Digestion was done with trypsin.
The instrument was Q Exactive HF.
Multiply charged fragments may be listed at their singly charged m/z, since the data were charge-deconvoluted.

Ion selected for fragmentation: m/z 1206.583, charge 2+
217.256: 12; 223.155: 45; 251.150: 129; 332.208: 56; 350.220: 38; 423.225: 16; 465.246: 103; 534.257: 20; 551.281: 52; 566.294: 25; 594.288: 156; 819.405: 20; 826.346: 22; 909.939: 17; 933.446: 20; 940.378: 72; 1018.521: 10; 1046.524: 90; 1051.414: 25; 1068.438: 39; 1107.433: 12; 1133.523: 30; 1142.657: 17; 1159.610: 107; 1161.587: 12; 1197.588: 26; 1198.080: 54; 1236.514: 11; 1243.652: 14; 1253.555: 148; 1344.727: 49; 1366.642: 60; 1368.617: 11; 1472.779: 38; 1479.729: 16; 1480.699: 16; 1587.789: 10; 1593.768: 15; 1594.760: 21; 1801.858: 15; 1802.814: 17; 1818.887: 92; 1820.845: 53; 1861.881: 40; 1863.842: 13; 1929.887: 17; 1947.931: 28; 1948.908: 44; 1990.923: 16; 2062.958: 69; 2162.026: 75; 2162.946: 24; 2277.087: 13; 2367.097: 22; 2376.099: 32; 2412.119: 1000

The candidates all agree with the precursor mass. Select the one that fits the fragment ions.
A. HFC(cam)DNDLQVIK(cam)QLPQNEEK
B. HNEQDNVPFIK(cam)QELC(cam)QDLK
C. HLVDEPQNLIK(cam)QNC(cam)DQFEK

Result: C, HLVDEPQNLIK(cam)QNC(cam)DQFEK.

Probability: 90%
Fragment ions: y3 at 423.225, y4 at 551.281, y6 at 826.346, y7 at 940.378, y8 at 1068.438, y9 at 1253.555, y10 at 1366.642, y11 at 1479.729, y12 at 1593.768, y14 at 1818.887, y14^2+ at 909.939, y15 at 1947.931, y16 at 2062.958, y17 at 2162.026, b2 at 251.150, b3 at 350.220, b4 at 465.246, b5 at 594.288, b7 at 819.405, b8 at 933.446, b9 at 1046.524, b10 at 1159.610, b11 at 1344.727, b12 at 1472.779, b15 at 1861.881, b18^2+ at 1133.523, y4-NH3 at 534.257, y8-NH3 at 1051.414, y9-NH3 at 1236.514, y14-NH3 at 1801.858, y15-H2O at 1929.887, b3-H2O at 332.208, a2 at 223.155, a5 at 566.294, prec-H2O^2+ at 1197.588, prec-NH3^2+ at 1198.080, y12 M+1 at 1594.760